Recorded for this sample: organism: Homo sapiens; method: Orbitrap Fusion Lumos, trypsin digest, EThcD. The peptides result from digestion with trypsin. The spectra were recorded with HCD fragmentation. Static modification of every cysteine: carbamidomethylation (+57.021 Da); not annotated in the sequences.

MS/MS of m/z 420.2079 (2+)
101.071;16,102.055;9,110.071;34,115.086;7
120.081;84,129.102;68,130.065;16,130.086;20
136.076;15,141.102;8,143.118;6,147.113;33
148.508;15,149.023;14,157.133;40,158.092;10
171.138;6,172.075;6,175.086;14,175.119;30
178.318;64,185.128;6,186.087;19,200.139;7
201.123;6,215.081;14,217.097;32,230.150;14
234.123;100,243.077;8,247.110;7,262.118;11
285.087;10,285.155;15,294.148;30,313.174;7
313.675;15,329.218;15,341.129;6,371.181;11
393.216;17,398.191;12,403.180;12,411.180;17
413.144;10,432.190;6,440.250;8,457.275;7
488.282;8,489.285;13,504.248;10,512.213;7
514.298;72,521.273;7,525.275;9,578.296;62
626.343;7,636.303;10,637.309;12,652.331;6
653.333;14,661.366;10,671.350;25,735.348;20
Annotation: 147.113 = y1 +K, 294.148 = y2 +M(+15.99), 393.216 = y3 +V, 521.273 = y4 +Q, 578.296 = y5 +G, 262.118 = b2 +NF, 129.102 = y1-H2O, 130.086 = y1-NH3, 230.150 = y2-CH4SO, 329.218 = y3-CH4SO, 457.275 = y4-CH4SO, 504.248 = y4-NH3, 514.298 = y5-CH4SO, 661.366 = y6-CH4SO, 234.123 = a2, 285.155 = internal GQV, 432.190 = internal GQVM(+15.99), 101.071 = Imm-Q, 120.081 = Imm-F
Candidate sequences:
  NFGQVM(+15.99)K (near certain)
PTMs: oxidation on M6
Molecular formula: C36H58N10O11S
Mass error: +0.6 ppm
Cleavages seen: 5 of 6
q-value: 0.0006
Measured neutral mass: 838.401 Da
Order not shown by the fragments: N1-F2